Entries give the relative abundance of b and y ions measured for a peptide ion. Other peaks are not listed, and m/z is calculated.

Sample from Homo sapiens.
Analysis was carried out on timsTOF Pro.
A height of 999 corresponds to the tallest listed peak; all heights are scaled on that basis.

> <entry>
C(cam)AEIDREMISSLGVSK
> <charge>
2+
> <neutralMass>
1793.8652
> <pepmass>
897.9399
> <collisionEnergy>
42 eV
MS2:
234.145 / 999 y2
333.213 / 738 y3
390.235 / 547 y4
474.202 / 333 b4
503.319 / 987 y5
589.229 / 511 b5
590.351 / 297 y6
677.383 / 547 y7
790.467 / 131 y8
1005.413 / 440 b8
1118.497 / 119 b9
1206.651 / 297 y11
1405.645 / 357 b12
1462.667 / 131 b13
1561.735 / 488 b14

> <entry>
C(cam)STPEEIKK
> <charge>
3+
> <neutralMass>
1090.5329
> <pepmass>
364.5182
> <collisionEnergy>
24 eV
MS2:
248.070 / 483 b2
275.208 / 362 y2
349.118 / 379 b3
372.219 / 999 y6 2+
388.292 / 491 y3
517.334 / 210 y4
575.213 / 580 b5
646.377 / 548 y5
743.430 / 467 y6

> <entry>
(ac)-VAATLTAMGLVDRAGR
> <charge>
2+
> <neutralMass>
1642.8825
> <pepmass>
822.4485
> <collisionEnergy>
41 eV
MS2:
385.208 / 467 b4
498.292 / 381 b5
574.306 / 999 y5
599.340 / 352 b6
1045.557 / 345 y10
1070.591 / 359 b11
1146.605 / 79 y11
1341.719 / 151 b13

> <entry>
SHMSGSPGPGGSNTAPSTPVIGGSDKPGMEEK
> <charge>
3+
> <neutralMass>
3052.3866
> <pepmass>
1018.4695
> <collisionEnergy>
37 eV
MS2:
225.098 / 888 b2
356.139 / 527 b3
443.171 / 153 b4
500.192 / 805 b5
536.238 / 278 y4
567.758 / 430 y11 2+
587.224 / 166 b6
624.300 / 666 y12 2+
627.762 / 874 b14 2+
663.281 / 389 b15 2+
690.313 / 749 y6
722.361 / 305 y14 2+
818.408 / 597 y7
864.927 / 389 y17 2+
952.394 / 999 b11
960.449 / 611 b21 2+
1020.467 / 930 y9
1157.055 / 666 y24 2+
1182.548 / 139 b26 2+
1185.566 / 166 y25 2+
1234.092 / 333 y26 2+
1247.594 / 763 y12
1349.635 / 139 y29 2+
1389.626 / 430 b30 2+
1443.715 / 597 y14

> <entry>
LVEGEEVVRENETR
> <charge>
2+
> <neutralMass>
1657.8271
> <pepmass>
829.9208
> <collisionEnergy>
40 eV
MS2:
276.167 / 999 y2
519.252 / 946 y4
528.266 / 84 b5
648.295 / 183 y5
756.377 / 92 b7
1140.589 / 343 b10
1383.675 / 206 b12
1484.723 / 92 b13

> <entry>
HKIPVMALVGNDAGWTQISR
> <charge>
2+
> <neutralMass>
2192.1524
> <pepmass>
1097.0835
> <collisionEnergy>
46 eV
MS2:
375.235 / 647 y3
379.245 / 999 b3
575.366 / 238 b5
604.341 / 380 y5
777.444 / 323 b7
847.442 / 95 y7
918.479 / 219 y8
989.596 / 361 b9
1046.618 / 219 b10
1147.549 / 133 y10
1204.571 / 238 y11
1416.723 / 124 y13

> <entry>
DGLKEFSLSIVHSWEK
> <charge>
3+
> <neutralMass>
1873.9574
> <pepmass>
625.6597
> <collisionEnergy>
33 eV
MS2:
286.140 / 729 b3
343.666 / 599 y5 2+
393.201 / 411 y6 2+
414.235 / 259 b4
462.235 / 811 y3
543.277 / 129 b5
549.267 / 118 y4
593.317 / 259 y10 2+
666.851 / 259 y11 2+
686.326 / 999 y5
690.346 / 129 b6
707.372 / 564 b13 2+
777.378 / 376 b7
785.394 / 388 y6
795.420 / 129 y13 2+
800.412 / 341 b14 2+
864.933 / 623 b15 2+
880.473 / 235 y15 2+
890.462 / 270 b8
985.510 / 470 y8
1098.594 / 118 y9
1189.646 / 411 b11

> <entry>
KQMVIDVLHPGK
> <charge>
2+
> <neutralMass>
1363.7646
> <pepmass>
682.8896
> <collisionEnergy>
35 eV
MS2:
257.161 / 217 b2
301.187 / 999 y3
388.201 / 357 b3
438.246 / 599 y4
487.270 / 425 b4
551.330 / 53 y5
600.354 / 236 b5
650.398 / 130 y6
715.381 / 270 b6
765.425 / 420 y7
814.449 / 145 b7
878.509 / 236 y8
927.533 / 193 b8
977.578 / 396 y9
1064.592 / 434 b9
1108.618 / 265 y10
1236.677 / 106 y11